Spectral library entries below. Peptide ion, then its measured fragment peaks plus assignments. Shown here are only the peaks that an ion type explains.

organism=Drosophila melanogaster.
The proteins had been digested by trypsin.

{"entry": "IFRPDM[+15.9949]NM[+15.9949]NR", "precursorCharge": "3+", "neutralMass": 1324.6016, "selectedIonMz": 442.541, "moz": [120.0809,175.1192,233.1656,289.1628,372.1978,486.2446,501.2343,533.2349,550.2466,574.7697,606.7676,629.3419,845.3611], "h": [0.25,0.23,0.09,0.13,0.08,0.12,0.21,0.07,0.08,1.00,0.19,0.14,0.14], "annotation": ["Imm-F","y1+","a2+","y2+","y3-CH4SO+","y4-CH4SO+","y8-CH4SO++","y8++","y4+","y9-CH4SO++","y9++","b5+","y7-CH4SO+"]}
Estimated probability: 99%

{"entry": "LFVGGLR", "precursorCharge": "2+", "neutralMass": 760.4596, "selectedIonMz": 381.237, "moz": [112.0874,120.0813,158.0931,175.1198,214.1195,228.1353,233.1660,261.1611,271.1781,327.2040,328.1998,345.2255,385.2217,402.2479,484.2907,501.3168,631.3618,648.3850], "h": [0.02,0.90,0.11,0.31,0.10,0.05,0.57,0.13,0.07,0.03,0.08,0.05,0.17,0.53,0.08,1.00,0.02,0.34], "annotation": ["Imm-R-NH3","Imm-F","y1-NH3+","y1+","VGG internal","GGL internal","a2+","b2+","y2-NH3+","VGGL internal","y3-NH3+","y3+","y4-NH3+","y4+","y5-NH3+","y5+","y6-NH3+","y6+"]}
Estimated probability: 99%

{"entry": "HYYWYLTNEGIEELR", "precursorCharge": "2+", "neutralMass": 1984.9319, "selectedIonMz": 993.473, "moz": [110.0716,136.0758,159.0923,175.1192,244.0923,273.1361,301.1308,446.1853,464.1964,716.3975,1060.5442,1173.6188,1336.6831,1522.7468,1685.8230,1686.8241], "h": [0.66,0.47,0.29,0.46,0.20,1.00,0.88,0.81,0.27,0.21,0.21,0.31,0.52,0.40,0.42,0.48], "annotation": ["Imm-H","Imm-Y","Imm-W","y1+","NE internal","a2+","b2+","b3-H2O+","b3+","y6+","y9+","y10+","y11+","y12+","y13+","y13+ iso1"]}
Estimated probability: 99%